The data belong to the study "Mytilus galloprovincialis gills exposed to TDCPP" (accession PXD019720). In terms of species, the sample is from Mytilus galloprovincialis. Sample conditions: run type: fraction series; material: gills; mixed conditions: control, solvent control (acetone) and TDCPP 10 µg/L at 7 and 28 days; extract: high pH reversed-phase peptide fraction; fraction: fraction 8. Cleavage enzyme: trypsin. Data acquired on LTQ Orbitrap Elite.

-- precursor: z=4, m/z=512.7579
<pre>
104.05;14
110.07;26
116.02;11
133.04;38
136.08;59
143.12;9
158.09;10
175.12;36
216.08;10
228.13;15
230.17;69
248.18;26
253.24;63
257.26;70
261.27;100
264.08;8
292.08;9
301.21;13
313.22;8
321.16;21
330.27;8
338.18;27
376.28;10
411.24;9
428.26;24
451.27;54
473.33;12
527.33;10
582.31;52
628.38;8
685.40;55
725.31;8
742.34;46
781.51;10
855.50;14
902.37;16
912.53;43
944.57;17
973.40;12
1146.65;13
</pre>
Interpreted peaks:
| m/z | ion |
|---|---|
| 175.12 | y1 |
| 338.18 | y2 |
| 451.27 | y3 |
| 582.31 | y4 |
| 742.34 | y5 |
| 902.37 | y6 |
| 973.40 | y7 |
| 781.51 | b3 |
| 944.57 | b4 |
| 1146.65 | b6 |
| 158.09 | y1-NH3 |
| 321.16 | y2-NH3 |
| 725.31 | y5-NH3 |
| 104.05 | M immonium |
| 110.07 | H immonium |
| 133.04 | C(cam) immonium |
| 136.08 | Y immonium |
| 230.17 | intact tag |
Proposed peptide: [TMT6plex]-HGK[TMT6plex]YMAC[Carbamidomethyl]C[Carbamidomethyl]MLYR
Confidence: very strong
Calculated mass: 2047.0030 Da
Precursor error: -0.2 ppm
Intensity explained: 50%
Precursor neutral mass: 2047.002 Da